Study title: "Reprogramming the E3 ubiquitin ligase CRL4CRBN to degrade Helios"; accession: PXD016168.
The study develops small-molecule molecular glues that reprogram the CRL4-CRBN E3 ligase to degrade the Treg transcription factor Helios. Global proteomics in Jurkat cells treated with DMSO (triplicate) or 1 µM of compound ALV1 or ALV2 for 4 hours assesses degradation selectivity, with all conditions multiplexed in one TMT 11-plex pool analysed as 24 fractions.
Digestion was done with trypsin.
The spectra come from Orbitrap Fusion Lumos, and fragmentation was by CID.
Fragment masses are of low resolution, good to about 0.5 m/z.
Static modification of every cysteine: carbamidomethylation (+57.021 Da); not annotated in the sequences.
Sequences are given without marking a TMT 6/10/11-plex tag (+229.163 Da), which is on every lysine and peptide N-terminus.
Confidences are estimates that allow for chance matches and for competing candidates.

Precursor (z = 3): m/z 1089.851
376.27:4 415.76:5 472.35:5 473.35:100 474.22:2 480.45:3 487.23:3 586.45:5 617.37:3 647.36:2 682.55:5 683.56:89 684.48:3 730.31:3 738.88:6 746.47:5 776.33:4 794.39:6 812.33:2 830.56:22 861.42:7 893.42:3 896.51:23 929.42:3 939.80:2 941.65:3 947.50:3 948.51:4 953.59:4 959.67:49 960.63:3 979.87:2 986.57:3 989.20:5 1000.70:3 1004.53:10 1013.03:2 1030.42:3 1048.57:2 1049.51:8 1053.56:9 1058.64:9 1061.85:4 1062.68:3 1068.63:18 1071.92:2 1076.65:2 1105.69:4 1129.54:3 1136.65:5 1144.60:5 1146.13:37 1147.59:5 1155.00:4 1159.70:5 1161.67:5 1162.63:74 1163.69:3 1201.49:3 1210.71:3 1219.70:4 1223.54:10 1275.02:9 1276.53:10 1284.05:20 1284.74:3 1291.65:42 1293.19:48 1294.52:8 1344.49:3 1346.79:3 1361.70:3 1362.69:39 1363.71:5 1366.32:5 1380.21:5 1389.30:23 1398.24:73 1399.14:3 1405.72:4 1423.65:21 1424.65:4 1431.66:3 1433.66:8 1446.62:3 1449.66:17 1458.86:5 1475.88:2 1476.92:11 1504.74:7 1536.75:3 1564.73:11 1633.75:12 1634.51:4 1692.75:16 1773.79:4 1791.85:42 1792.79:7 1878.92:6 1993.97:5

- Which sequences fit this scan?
  1. EEEEDSTIEASDQVSDDTVEM(ox)PLPK (prob. 99%)

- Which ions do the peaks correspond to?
  376.27 [y1]; 473.35 [y2]; 474.22 [y2 13C]; 480.45 [y6++]; 586.45 [y3]; 617.37 [b3]; 683.56 [y4]; 684.48 [y4 13C]; 746.47 [b4]; 830.56 [y5]; 861.42 [b5]; 896.51 [b14++]; 941.65 [y6-H2O]; 948.51 [b6]; 953.59 [y15++]; 959.67 [y6]; 960.63 [y6 13C]; 1049.51 [b7]; 1053.56 [y17++]; 1058.64 [y7]; 1105.69 [b18++]; 1144.60 [b8-H2O]; 1146.13 [b19-H2O++]; 1159.70 [y8]; 1162.63 [b8]; 1163.69 [b8 13C]; 1219.70 [b20++]; 1284.05 [b21-H2O++]; 1291.65 [b9]; 1293.19 [b21++]; 1362.69 [b10]; 1363.71 [b10 13C]; 1389.30 [b23-H2O++]; 1398.24 [b23++]; 1431.66 [b11-H2O]; 1449.66 [b11]; 1458.86 [y11-H2O]; 1476.92 [y11]; 1564.73 [b12]; 1692.75 [b13]; 1791.85 [b14]; 1792.79 [b14 13C]; 1878.92 [b15]; 1993.97 [b16]

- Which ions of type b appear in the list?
  b3, b4, b5, b6, b7, b8, b9, b10, b11, b12, b13, b14, b15, b16, b18, b20, b21 and b23.